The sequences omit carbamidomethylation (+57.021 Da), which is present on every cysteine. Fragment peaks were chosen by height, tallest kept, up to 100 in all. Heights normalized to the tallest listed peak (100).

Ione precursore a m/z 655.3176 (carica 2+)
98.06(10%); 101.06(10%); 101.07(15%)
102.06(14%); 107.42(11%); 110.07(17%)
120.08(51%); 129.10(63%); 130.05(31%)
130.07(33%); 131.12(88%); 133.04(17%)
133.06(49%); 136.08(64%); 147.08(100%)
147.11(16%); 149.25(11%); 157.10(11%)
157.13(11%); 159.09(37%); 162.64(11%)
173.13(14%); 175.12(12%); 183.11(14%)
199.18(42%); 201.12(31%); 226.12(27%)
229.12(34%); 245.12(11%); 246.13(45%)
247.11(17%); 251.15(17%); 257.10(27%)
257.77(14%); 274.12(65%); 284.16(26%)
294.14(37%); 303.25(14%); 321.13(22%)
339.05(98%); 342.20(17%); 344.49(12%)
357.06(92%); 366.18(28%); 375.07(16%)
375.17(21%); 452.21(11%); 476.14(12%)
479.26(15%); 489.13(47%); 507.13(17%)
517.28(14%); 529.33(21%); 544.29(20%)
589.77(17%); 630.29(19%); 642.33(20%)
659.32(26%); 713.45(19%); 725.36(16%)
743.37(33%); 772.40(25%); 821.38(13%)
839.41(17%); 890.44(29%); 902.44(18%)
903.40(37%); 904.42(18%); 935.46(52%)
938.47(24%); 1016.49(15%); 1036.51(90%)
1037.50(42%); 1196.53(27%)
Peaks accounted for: {"y1+": 147.08, "y2+": 294.14, "y4+": 544.29, "y5+": 659.32, "y6+": 772.40, "y7+": 935.46, "y8+": 1036.51, "y9+": 1196.53, "b2+": 274.12, "b3+": 375.17, "b7+": 903.40, "b7++": 452.21, "b8+": 1016.49, "y1-NH3+": 130.05, "y9-H2O++": 589.77, "a2+": 246.13, "internal IDH": 366.18, "internal IDHL": 479.26, "imm Q": 101.07, "imm H": 110.07, "imm F": 120.08, "imm C(cam)": 133.04, "imm Y": 136.08}
Suggested sequence: ICTYIDHLFQ
Reliability: secure
PTMs: only the fixed ones | Formula: C60H88N14O17S | Precursor mass error: +2.6 ppm | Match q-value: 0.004 | Species: Saccharomyces cerevisiae

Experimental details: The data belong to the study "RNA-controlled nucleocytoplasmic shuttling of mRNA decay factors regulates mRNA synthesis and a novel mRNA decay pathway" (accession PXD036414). Source organism: Saccharomyces cerevisiae. Recorded for this sample: treatment: anti-FLAG pull-down (bait Xrn1-FLAG); extract: SDS-PAGE in-gel tryptic digest. Enzymatic digestion was performed using trypsin. Fragmentation: HCD; instrument: Q Exactive.